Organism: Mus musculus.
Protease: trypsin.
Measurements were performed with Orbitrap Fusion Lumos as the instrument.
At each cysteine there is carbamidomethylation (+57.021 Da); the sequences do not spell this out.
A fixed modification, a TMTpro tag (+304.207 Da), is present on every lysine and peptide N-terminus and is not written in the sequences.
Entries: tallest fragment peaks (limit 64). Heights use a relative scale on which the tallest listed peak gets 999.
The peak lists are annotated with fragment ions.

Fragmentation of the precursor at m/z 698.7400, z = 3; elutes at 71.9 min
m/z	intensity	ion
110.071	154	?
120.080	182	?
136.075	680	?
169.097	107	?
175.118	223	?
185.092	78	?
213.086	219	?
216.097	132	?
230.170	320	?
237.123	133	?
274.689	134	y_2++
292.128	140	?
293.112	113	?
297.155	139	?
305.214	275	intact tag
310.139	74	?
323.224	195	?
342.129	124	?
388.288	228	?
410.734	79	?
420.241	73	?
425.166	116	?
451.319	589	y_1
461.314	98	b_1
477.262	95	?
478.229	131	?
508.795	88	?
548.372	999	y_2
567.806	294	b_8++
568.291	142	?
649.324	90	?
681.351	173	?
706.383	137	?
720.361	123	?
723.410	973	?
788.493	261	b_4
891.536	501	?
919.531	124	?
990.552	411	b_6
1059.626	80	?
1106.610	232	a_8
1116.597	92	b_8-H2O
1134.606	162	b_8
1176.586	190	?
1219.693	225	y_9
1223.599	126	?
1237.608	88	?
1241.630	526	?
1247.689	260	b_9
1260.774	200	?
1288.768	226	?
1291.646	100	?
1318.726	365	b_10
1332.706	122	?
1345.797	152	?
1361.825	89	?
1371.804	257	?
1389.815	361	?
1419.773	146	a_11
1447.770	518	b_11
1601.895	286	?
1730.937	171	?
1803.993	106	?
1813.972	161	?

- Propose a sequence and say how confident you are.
  RLVDSDGSLAEVPK, 99%

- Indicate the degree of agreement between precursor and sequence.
  The expected m/z is 698.7399, making the error +0.2 ppm.